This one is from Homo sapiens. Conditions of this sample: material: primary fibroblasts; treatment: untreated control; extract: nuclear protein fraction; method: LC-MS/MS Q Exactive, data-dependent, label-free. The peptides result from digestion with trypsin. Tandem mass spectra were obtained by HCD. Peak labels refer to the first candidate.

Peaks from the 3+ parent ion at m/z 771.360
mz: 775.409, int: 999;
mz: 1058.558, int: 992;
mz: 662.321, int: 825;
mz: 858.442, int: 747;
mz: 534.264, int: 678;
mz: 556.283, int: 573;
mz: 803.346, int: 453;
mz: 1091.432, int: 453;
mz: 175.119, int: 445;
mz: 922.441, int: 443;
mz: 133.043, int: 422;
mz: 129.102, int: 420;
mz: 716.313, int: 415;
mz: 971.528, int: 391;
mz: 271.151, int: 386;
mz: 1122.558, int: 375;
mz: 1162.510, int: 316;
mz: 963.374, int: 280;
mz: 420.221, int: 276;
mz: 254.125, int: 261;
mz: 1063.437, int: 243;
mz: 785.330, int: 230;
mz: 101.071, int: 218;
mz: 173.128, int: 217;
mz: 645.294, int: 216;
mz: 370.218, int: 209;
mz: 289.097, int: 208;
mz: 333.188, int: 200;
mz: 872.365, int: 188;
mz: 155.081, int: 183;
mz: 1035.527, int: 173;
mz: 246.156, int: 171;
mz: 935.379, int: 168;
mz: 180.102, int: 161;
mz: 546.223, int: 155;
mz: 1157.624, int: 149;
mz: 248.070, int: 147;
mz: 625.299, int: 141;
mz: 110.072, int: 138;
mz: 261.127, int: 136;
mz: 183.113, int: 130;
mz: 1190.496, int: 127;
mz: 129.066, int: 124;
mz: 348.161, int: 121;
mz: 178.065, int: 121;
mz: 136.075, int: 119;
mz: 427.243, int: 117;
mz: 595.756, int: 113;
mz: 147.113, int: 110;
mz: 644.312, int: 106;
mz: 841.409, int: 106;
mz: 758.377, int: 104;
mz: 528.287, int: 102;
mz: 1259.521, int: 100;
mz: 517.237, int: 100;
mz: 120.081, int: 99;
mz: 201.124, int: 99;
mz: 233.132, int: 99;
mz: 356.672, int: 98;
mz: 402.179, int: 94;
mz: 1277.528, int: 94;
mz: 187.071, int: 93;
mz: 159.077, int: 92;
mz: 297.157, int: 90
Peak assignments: 175.119 -> y(1); 246.156 -> y(2); 333.188 -> y(3); 420.221 -> y(4); 534.264 -> y(5); 662.321 -> y(6); 775.409 -> y(7); 922.441 -> y(8); 1035.527 -> y(9); 1122.558 -> y(10); 271.151 -> b(2); 370.218 -> b(3); 427.243 -> b(4); 556.283 -> b(5); 716.313 -> b(6); 803.346 -> b(7); 402.179 -> b(7)²⁺; 963.374 -> b(8); 1091.432 -> b(9); 546.223 -> b(9)²⁺; 1190.496 -> b(10); 595.756 -> b(10)²⁺; 1277.528 -> b(11); 517.237 -> y(5)-NH3; 644.312 -> y(6)-H2O; 645.294 -> y(6)-NH3; 758.377 -> y(7)-NH3; 858.442 -> y(8)-CH4SO; 971.528 -> y(9)-CH4SO; 1058.558 -> y(10)-CH4SO; 1157.624 -> y(11)-CH4SO; 254.125 -> b(2)-NH3; 785.330 -> b(7)-H2O; 1259.521 -> b(11)-H2O; 528.287 -> a(5); 935.379 -> a(8); 1063.437 -> a(9); 1162.510 -> a(10); 159.077 -> internal SA; 173.128 -> internal SL-CO; 183.113 -> internal SL-H2O; 187.071 -> internal GE; 201.124 -> internal SL; 233.132 -> internal LM(ox)-CO; 248.070 -> internal C(cam)S; 261.127 -> internal LM(ox); 289.097 -> internal C(cam)Q; 348.161 -> internal SLM(ox); 101.071 -> imm Q; 133.043 -> imm C(cam)
Proposed peptide: NRVGEC(cam)SC(cam)QVSLM(ox)LQNSSAR (confident, 99%)
Chemical formula: C89H154N32O34S3; Backbone bonds with an ion: 18 of 19; Neutral mass: 2311.058 Da; Order taken from the database: N1-R2